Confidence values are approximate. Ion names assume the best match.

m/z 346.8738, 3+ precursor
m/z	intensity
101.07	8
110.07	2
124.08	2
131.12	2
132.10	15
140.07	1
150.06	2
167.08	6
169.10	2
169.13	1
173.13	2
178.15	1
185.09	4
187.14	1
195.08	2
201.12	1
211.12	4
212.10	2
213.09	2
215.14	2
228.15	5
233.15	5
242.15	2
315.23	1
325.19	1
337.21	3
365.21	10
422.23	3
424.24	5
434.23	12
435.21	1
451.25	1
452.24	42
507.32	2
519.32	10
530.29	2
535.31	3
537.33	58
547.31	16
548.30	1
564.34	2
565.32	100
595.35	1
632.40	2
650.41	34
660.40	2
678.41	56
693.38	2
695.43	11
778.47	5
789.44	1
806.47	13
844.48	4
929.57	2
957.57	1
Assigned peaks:
132.10	y1
233.15	y2
228.15	b2
365.21	b3
452.24	b4
565.32	b5
678.41	b6
806.47	b7
215.14	y2-H2O
211.12	b2-NH3
434.23	b4-H2O
435.21	b4-NH3
547.31	b5-H2O
548.30	b5-NH3
660.40	b6-H2O
789.44	b7-NH3
337.21	a3
424.24	a4
537.33	a5
650.41	a6
778.47	a7
173.13	int(SL-CO)
201.12	int(SL)
242.15	int(LQ)
101.07	Q immonium
110.07	H immonium
ID: ARHSLLQTL (0.99)
Modified residues: none
Monoisotopic mass: 1037.5982 Da
Error: +1.3 ppm
From protein: Ran GTPase-activating protein 1 (RANGAP1, P46060)
Neutral mass: 1037.600 Da
Residues the ladder does not order: A1-R2

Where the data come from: Species: Homo sapiens. Immunopeptidomics of the human ECN90 beta-cell line, resting or exposed to interferon-alpha, to see how the cytokine changes the HLA class I peptide repertoire. Only interferon-alpha-treated runs are present in this subset, with biological replicates split into odd and even HPLC fractions. Enzyme: none (no digestion step). Acquisition was done on Q Exactive HF.